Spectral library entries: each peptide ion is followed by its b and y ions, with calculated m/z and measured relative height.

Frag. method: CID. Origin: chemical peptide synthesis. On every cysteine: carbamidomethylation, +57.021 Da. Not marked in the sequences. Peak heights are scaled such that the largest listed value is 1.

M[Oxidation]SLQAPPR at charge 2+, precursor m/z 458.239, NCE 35
(175.119 0.090) [y1],(235.075 0.530) [b2],(272.172 0.120) [y2],(284.664 0.020) [y5^2],(341.206 0.400) [y6^2],(348.159 0.240) [b3],(369.224 0.770) [y3],(384.722 0.190) [y7^2]
(440.262 1.000) [y4],(476.217 0.170) [b4],(547.254 0.400) [b5],(568.320 0.470) [y5],(644.307 0.030) [b6],(681.404 0.560) [y6],(741.360 0.030) [b7],(768.436 0.150) [y7]

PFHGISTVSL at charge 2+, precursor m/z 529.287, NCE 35
(219.134 0.420) [y2],(245.128 0.110) [b2],(318.202 0.050) [y3],(370.690 0.040) [b7^2],(382.187 0.050) [b3],(407.227 0.050) [y8^2],(419.250 0.040) [y4],(420.224 0.120) [b8^2]
(439.209 0.110) [b4],(463.740 1.000) [b9^2],(506.282 0.370) [y5],(552.293 0.240) [b5],(639.325 0.080) [b6],(676.388 0.020) [y7],(740.373 0.080) [b7],(813.446 0.250) [y8]
(839.441 0.620) [b8],(926.473 0.820) [b9]

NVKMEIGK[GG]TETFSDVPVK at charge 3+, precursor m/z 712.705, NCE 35
(246.181 0.010) [y2],(342.214 0.190) [b3],(343.234 0.500) [y3],(358.194 0.020) [b6^2],(442.302 0.450) [y4],(446.742 0.030) [y8^2],(473.254 0.140) [b4],(507.774 0.270) [b8^2]
(511.264 0.030) [y9^2],(557.329 0.080) [y5],(558.297 0.220) [b9^2],(561.787 0.060) [y10^2],(602.297 0.150) [b5],(622.819 0.250) [b10^2],(644.361 0.490) [y6],(673.343 0.370) [b11^2]
(682.856 0.190) [y11^2],(715.381 0.070) [b6],(746.877 0.230) [b12^2],(767.909 0.170) [y13^2],(772.402 0.160) [b7],(790.393 0.130) [b13^2],(791.430 0.490) [y7],(832.430 0.090) [y14^2]
(847.906 0.610) [b14^2],(892.477 0.610) [y8],(897.441 1.000) [b15^2],(945.967 0.030) [b16^2],(961.998 0.120) [y16^2],(995.501 0.150) [b17^2],(1014.540 0.120) [b8],(1021.520 0.320) [y9]
(1115.588 0.050) [b9],(1122.568 0.280) [y10],(1244.630 0.030) [b10]

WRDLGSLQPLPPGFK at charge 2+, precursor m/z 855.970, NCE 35
(343.188 0.030) [b2],(351.203 0.020) [y3],(448.255 0.090) [y4],(458.215 0.060) [b3],(478.751 0.020) [b8^2],(527.277 0.240) [b9^2],(545.308 0.720) [y5],(571.299 0.020) [b4]
(628.320 0.030) [b5],(715.352 0.020) [b6],(755.445 0.230) [y7],(782.917 0.030) [b14^2],(828.436 0.070) [b7],(883.504 0.010) [y8],(956.495 0.300) [b8],(996.588 0.010) [y9]
(1053.548 0.030) [b9],(1083.620 0.020) [y10],(1140.641 0.030) [y11],(1166.632 1.000) [b10],(1253.725 0.050) [y12],(1263.684 0.050) [b11],(1368.752 0.040) [y13],(1417.759 0.020) [b13]
(1564.827 0.030) [b14]

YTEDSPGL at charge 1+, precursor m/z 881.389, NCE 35
(286.176 0.190) [y3],(373.208 0.130) [y4],(394.161 0.040) [b3],(488.235 0.040) [y5],(509.188 0.030) [b4],(596.220 1.000) [b5],(617.278 0.170) [y6],(693.273 0.100) [b6]
(718.325 0.030) [y7],(750.294 0.150) [b7]

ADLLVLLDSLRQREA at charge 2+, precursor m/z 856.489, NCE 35
(300.155 0.030) [b3],(375.199 0.010) [y3],(413.239 0.040) [b4],(430.241 0.200) [y7^2],(487.754 0.010) [y8^2],(503.257 0.040) [y4],(512.308 0.060) [b5],(600.838 0.020) [y10^2]
(625.392 0.080) [b6],(650.373 0.010) [y11^2],(706.915 0.020) [y12^2],(738.476 0.040) [b7],(747.444 0.090) [b13^2],(763.457 1.000) [y13^2],(772.442 0.020) [y6],(811.965 0.090) [b14^2]
(820.970 0.390) [y14^2],(859.474 0.020) [y7],(940.535 0.020) [b9],(974.501 0.030) [y8],(1053.619 0.010) [b10],(1087.585 0.010) [y9],(1200.670 0.020) [y10],(1209.720 0.040) [b11]

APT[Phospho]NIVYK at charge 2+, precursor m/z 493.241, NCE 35
(147.113 0.030) [y1],(169.097 0.070) [b2],(310.176 0.260) [y2],(350.111 0.060) [b3],(409.245 0.260) [y3],(457.723 1.000) [y7^2],(464.154 0.030) [b4],(522.329 0.060) [y4]
(577.238 0.070) [b5],(636.372 0.140) [y5],(676.307 0.090) [b6],(817.386 0.080) [y6],(839.370 0.030) [b7],(914.438 0.010) [y7]

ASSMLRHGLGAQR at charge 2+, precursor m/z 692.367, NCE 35
(246.108 0.020) [b3],(301.174 0.060) [y6^2],(303.178 0.040) [y2],(323.671 0.030) [b6^2],(369.704 0.030) [y7^2],(374.215 0.050) [y3],(377.149 0.030) [b4],(392.200 0.030) [b7^2]
(420.711 0.040) [b8^2],(431.236 0.160) [y4],(447.754 0.050) [y8^2],(477.253 0.060) [b9^2],(490.233 0.100) [b5],(504.297 0.100) [y9^2],(505.764 0.100) [b10^2],(541.282 0.150) [b11^2]
(544.320 0.170) [y5],(569.817 0.080) [y10^2],(601.342 0.550) [y6],(605.311 0.450) [b12^2],(613.333 0.210) [y11^2],(646.334 0.540) [b6],(656.849 0.230) [y12^2],(738.401 1.000) [y7]
(783.393 0.160) [b7],(840.414 0.090) [b8],(894.502 0.030) [y8],(953.499 0.200) [b9],(1007.586 0.010) [y9],(1010.520 0.040) [b10],(1081.557 0.170) [b11],(1138.626 0.020) [y10]
(1209.616 0.560) [b12]

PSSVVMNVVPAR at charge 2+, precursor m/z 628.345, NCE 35
(185.092 0.020) [b2],(246.156 0.010) [y2],(272.124 0.040) [b3],(343.209 1.000) [y3],(371.193 0.150) [b4],(442.277 0.690) [y4],(443.252 0.130) [y8^2],(470.261 0.200) [b5]
(541.346 0.220) [y5],(601.301 0.150) [b6],(655.389 0.430) [y6],(715.344 0.050) [b7],(786.429 0.810) [y7],(814.413 0.260) [b8],(885.497 0.600) [y8],(913.481 0.400) [b9]
(984.566 0.090) [y9],(1071.598 0.170) [y10],(1081.571 0.030) [b11],(1158.630 0.060) [y11]